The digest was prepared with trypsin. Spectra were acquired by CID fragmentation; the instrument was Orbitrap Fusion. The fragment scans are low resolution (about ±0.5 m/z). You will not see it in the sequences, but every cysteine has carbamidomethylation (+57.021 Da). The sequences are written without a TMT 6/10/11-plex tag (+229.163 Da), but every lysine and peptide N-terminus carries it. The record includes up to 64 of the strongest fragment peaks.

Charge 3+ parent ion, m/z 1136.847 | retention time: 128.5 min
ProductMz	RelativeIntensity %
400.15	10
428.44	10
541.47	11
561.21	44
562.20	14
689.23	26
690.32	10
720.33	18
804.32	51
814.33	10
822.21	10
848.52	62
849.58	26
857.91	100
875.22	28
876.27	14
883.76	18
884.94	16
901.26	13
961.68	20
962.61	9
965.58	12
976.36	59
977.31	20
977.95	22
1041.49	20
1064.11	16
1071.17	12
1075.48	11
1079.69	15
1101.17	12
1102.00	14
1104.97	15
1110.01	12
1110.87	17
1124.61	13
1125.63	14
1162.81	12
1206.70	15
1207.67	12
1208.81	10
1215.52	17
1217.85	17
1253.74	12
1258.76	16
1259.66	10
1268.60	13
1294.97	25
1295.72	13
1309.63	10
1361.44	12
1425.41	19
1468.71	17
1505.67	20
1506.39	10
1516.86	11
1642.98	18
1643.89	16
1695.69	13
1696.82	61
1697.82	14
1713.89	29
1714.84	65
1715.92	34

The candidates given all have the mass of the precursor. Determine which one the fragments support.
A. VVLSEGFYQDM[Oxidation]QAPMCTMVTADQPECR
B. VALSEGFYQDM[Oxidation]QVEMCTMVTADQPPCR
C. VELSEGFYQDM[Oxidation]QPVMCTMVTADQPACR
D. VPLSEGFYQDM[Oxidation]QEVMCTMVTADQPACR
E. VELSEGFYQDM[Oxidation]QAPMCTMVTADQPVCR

VVLSEGFYQDM[Oxidation]QAPMCTMVTADQPECR, candidate A. Matches (b and y ions) = 17 for A, 5 for B, 1 for C, 2 for D and 1 for E.

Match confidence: almost certain
Assignments:
561.21  y4
689.23  y5
804.32  y6
875.22  y7
976.36  y8
1075.48  y9
1206.70  y10
1695.69  y14
848.52  y14^2+
883.76  y15^2+
428.44  b2
541.47  b3
814.33  b6
961.68  b7
1124.61  b8
1713.89  b13
857.91  b13^2+
1102.00  b17^2+
1258.76  b20-18^2+
400.15  a2
562.20  y4 M+1
690.32  y5 M+1
876.27  y7 M+1
962.61  b7 M+1
977.31  y8 M+1
1207.67  y10 M+1